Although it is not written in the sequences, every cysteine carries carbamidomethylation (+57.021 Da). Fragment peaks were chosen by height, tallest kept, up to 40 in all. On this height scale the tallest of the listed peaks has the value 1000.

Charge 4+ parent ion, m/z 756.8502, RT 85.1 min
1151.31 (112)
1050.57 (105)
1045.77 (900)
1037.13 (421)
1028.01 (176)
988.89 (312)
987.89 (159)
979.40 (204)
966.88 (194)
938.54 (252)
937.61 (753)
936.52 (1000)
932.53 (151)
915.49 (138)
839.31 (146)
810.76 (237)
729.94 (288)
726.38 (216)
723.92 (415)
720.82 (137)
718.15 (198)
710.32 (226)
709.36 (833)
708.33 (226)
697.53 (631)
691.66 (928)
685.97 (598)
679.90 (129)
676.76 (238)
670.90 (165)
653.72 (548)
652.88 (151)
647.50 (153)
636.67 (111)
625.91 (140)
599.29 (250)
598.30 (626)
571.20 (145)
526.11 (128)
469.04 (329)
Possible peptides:
1. KDFDVLVDHAMKDACGATNPIQPTHDE 0.90
Chemical formula: C128H198N36O45S2; Precursor error: -1.2 ppm; Source protein: Alcohol dehydrogenase 4 (adh4, Q09669); Residues: 387-413; Residues the ladder does not order: K1-D8, A10-M11, K12-T18, P23-E27
Fragment assignments: 598.30: y5 | 726.38: y6 | 839.31: y7 | 936.52: y8 | 469.04: y8(2+) | 1050.57: y9 | 652.88: y18(3+) | 932.53: b8 | 636.67: b11(2+) | 987.89: b18(2+) | 708.33: y6-H2O | 915.49: b8-NH3 | 599.29: y5 isotope

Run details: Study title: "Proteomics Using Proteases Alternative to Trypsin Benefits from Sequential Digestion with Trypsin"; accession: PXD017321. The sample originates from Schizosaccharomyces pombe OY26. Recorded for this sample: strain: oy26; material: whole cell lysate; extract: in-gel digest with GluC. Digestion enzyme: Glu-C. Note that the data were acquired on LTQ Orbitrap Elite with CID fragmentation. Expect fragment mass errors of up to 0.5 m/z.